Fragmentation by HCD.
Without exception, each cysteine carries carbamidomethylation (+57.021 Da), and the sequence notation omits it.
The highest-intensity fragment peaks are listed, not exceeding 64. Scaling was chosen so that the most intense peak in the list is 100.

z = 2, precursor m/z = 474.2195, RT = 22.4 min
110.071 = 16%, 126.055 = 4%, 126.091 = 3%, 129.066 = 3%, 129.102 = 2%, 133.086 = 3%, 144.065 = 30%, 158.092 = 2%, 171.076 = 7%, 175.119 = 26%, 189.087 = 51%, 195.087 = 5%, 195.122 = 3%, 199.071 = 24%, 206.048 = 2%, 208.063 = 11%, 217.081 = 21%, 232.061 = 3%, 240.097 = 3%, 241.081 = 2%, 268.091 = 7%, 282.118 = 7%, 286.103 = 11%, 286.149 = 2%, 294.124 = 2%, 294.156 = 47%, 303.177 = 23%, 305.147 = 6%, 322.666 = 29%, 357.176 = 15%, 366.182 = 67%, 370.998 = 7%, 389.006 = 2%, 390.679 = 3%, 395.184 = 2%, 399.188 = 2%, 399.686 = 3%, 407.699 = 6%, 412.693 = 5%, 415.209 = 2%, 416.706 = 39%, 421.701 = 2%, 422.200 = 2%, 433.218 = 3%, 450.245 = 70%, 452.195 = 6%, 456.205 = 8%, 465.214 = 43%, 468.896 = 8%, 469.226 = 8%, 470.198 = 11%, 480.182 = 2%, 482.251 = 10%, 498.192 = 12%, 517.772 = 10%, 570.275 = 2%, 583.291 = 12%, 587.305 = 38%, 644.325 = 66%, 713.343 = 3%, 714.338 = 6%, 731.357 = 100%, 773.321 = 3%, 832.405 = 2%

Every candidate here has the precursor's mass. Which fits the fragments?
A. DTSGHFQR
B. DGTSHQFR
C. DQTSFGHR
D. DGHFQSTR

Option A.

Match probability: 0.99
Identified fragments: immonium H at 110.07, y1-NH3 at 158.09, y1 at 175.12, a2 at 189.09, internal GH at 195.09, b2-H2O at 199.07, b2 at 217.08, internal SGH at 282.12, b3-H2O at 286.10, y2-NH3 at 286.15, y4++ at 294.16, y2 at 303.18, y5++ at 322.67, y6-H2O++ at 357.18, y6++ at 366.18, y7-H2O++ at 407.70, y7++ at 416.71, y3-NH3 at 433.22, y3 at 450.25, precursor-H2O++ at 465.21, a5 at 470.20, b5-H2O at 480.18, b5 at 498.19, y4-NH3 at 570.28, y4 at 587.31, y5 at 644.33, y6-H2O at 713.34, y6 at 731.36, b7 at 773.32, y7 at 832.41